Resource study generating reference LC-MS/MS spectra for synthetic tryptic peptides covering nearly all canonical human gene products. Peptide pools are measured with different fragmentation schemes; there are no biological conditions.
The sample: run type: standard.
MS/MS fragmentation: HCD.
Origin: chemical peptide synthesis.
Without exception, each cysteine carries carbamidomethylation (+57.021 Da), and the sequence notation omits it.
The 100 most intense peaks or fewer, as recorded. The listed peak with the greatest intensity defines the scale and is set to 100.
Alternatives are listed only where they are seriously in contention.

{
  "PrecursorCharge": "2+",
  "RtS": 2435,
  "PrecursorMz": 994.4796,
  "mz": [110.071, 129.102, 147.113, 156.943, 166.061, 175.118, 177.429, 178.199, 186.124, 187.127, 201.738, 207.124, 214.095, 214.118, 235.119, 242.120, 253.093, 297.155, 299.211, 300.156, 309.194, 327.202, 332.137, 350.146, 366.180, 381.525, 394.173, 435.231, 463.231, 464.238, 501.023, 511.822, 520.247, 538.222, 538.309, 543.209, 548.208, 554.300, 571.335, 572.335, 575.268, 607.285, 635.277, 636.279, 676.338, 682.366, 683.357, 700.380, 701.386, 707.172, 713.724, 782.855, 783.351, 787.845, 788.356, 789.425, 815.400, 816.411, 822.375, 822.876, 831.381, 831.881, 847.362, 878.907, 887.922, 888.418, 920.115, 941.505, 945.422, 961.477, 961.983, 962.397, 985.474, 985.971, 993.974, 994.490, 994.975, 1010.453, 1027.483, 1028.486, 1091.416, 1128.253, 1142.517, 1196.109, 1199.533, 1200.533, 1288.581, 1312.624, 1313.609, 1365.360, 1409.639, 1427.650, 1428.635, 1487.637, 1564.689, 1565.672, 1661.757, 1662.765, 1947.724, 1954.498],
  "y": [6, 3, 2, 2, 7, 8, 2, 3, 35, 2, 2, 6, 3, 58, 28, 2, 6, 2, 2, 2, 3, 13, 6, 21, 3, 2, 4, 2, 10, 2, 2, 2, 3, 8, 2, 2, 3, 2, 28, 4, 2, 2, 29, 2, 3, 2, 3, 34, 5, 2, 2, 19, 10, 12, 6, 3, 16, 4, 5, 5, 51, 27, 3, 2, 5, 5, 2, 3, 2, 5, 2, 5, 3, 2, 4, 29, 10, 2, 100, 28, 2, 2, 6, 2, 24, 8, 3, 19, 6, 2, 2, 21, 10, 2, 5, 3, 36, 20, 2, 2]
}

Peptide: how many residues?
The peptide is 17 residues long.

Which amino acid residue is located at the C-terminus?
Arginine, i.e. R.

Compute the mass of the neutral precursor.
Take the m/z, subtract 1.00728, multiply what remains by 2, and you get 1986.945 Da.

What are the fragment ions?
110.071  imm. H
175.118  y1
186.124  a2
187.127  a2 13C
207.124  internal PH-CO
214.118  b2
235.119  internal PH
253.093  internal HD
299.211  a3
309.194  b3-H2O
327.202  b3
350.146  internal PHD
366.180  internal HDI
463.231  internal IPHD
464.238  internal IPHD 13C
571.335  y4
572.335  y4 13C
635.277  internal PHDIGD
636.279  internal PHDIGD 13C
676.338  b6
682.366  y5-H2O
683.357  y5-NH3
700.380  y5
701.386  y5 13C
782.855  y13²⁺
783.351  y13²⁺ 13C
789.425  b7
815.400  y6
822.375  y14-H2O²⁺
822.876  y14-H2O²⁺ 13C
831.381  y14²⁺
831.881  y14²⁺ 13C
887.922  y15²⁺
888.418  y15²⁺ 13C
961.477  b9
985.474  parent-H2O²⁺
985.971  parent-H2O²⁺ 13C
1010.453  y8-NH3
1027.483  y8
1028.486  y8 13C
1142.517  y9
1199.533  y10
1200.533  y10 13C
1288.581  b12
1312.624  y11
1409.639  y12-H2O
1427.650  y12
1564.689  y13
1661.757  y14
1662.765  y14 13C

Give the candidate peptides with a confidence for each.
NVIPHDIGDPDDEPWLR (0.99)